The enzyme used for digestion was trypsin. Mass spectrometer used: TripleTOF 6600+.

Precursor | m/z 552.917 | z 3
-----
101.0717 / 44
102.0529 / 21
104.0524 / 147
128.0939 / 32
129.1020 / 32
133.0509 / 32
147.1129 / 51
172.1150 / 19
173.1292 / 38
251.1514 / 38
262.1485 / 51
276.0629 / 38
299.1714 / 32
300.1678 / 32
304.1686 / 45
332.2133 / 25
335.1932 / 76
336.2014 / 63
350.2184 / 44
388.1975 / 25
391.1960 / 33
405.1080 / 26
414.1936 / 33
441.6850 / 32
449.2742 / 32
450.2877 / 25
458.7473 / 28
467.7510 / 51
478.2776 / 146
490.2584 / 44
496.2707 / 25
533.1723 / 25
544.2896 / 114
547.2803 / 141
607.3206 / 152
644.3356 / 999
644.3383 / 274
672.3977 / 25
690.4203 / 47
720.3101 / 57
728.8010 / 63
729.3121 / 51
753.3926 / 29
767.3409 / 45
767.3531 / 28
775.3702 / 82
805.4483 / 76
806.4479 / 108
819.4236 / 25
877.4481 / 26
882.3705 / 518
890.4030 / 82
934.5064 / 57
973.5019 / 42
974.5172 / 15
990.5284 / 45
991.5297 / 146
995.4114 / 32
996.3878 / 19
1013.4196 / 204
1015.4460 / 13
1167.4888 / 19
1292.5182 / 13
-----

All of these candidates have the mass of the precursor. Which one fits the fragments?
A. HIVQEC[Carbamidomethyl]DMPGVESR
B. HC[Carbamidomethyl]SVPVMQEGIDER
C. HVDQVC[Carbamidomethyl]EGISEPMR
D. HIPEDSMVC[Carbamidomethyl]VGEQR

Answer: A
Count the b and y ions that match: 18 for A, 0 for B, 0 for C and 1 for D.

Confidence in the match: 0.90
Annotated peaks: 101.0717 [imm. Q], 104.0524 [imm. M], 251.1514 [b2], 262.1485 [y2], 276.0629 [C[Carbamidomethyl]D internal], 304.1686 [b5++], 332.2133 [b3-H2O], 350.2184 [b3], 388.1975 [y7++], 391.1960 [y3], 405.1080 [EC[Carbamidomethyl]D internal], 441.6850 [b7++], 478.2776 [b4], 490.2584 [y4], 547.2803 [y5], 607.3206 [b5], 644.3356 [y6], 767.3531 [b6], 775.3702 [y7], 882.3705 [b7], 890.4030 [y8], 995.4114 [b8-H2O], 996.3878 [b8-NH3], 1013.4196 [b8], 1167.4888 [b10]